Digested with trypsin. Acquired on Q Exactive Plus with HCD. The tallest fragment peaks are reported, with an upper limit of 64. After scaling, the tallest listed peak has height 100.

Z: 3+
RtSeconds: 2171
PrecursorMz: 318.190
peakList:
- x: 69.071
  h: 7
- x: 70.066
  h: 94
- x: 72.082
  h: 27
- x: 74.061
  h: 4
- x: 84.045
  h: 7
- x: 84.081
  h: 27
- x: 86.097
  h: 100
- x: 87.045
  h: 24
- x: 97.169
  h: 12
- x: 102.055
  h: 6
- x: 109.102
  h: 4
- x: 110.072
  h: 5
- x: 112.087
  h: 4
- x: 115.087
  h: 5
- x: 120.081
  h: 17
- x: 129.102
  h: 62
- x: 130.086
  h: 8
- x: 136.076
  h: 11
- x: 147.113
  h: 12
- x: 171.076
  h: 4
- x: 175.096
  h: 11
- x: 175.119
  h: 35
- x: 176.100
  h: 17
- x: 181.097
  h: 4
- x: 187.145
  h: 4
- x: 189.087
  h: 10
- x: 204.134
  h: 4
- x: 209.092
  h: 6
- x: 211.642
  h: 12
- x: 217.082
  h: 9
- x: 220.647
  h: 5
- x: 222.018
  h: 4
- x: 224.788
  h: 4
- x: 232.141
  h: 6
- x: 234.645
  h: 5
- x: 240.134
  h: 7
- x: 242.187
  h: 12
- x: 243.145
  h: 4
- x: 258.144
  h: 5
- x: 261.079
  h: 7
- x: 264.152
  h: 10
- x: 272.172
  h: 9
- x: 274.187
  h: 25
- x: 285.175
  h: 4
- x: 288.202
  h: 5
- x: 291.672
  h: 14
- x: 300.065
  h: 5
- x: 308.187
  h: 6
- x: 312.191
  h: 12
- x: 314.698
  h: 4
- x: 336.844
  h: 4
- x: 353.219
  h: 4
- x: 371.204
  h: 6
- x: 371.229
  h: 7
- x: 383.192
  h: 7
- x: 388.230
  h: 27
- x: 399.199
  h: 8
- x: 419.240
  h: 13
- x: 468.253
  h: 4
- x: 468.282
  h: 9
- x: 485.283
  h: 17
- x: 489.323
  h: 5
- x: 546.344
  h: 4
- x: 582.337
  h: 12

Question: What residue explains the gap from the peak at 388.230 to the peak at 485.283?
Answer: They sit 97.053 apart, and that matches proline (P) (residue mass 97.053).

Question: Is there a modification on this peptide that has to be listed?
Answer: No, none.

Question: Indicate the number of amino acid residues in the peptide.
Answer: It contains 8 residues.

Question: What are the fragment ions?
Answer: y1 (175.119), y2 (274.187), y3 (388.230), y4 (485.283), y4++ (243.145), y5 (582.337), y5++ (291.672), b2 (242.187), b3 (371.229), b4 (468.282), b4++ (234.645), y3-NH3 (371.204), y4-NH3 (468.253), b3-H2O (353.219), prec-H2O+++ (312.191), int. KE-H2O (240.134), int. KE (258.144), imm P (70.066), imm V (72.082), imm E-H2O (84.045), imm K-NH3 (84.081), imm L/I (86.097), imm E (102.055), imm R-NH3 (112.087)

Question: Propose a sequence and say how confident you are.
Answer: LKEPPNVR
How sure: 99%

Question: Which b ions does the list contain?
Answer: b2, b3 and b4.